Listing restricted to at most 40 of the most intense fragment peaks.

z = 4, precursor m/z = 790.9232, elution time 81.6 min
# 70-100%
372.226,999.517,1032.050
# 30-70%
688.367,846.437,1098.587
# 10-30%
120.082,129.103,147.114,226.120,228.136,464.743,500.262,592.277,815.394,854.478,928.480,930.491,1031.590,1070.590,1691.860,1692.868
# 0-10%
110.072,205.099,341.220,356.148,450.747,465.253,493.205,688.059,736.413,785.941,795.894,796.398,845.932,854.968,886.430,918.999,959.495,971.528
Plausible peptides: {"ETREELGLAVPEEHVWGLLRPVYDPQK": "90%"}
Chemical formula: C143H222N38O43
Precursor mass error: +9.0 ppm
Matched intensity: 83%
Backbone bonds with an ion: 11 of 26
From protein: Mitochondrial coenzyme A diphosphatase NUDT8 (NUDT8, Q8WV74)
Location: 85-111
Species: Homo sapiens
Measured neutral mass: 3159.664 Da
Order taken from the database: E1-G7, P11-E12, W16-R20, P21-D24, P25-Q26
Identified fragments: immonium H (110.072) | y1-H2O (129.103) | y1 (147.114) | int(PQ) (226.120) | int(GLAV) (341.220) | int(PEE) (356.148) | y3 (372.226) | b8²⁺ (464.743) | int(PEEH) (493.205) | b9²⁺ (500.262) | int(PEEHV) (592.277) | y17³⁺ (688.367) | y12²⁺ (736.413) | y13²⁺ (785.941) | b14²⁺ (795.894) | b14²⁺ M+1 (796.398) | b7 (815.394) | y7 (846.437) | y14²⁺ (854.478) | y15²⁺ (918.999) | b8 (928.480) | b24³⁺ (930.491) | a9 (971.528) | b9 (999.517) | y17²⁺ (1032.050) | a10 (1070.590) | b10 (1098.587)

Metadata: Sample species: Homo sapiens. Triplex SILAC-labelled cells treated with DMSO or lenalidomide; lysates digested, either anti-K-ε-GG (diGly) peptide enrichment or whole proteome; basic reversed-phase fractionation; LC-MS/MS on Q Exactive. Experimental condition: extract: whole proteome; method: triplex SILAC (light/medium/heavy), basic reversed-phase fractionation, Q Exactive; silac mix: light DMSO, medium lenalidomide 1 uM, heavy lenalidomide 10 uM; fraction: 20. Enzyme used for proteolysis: trypsin. Ions fragmented via HCD.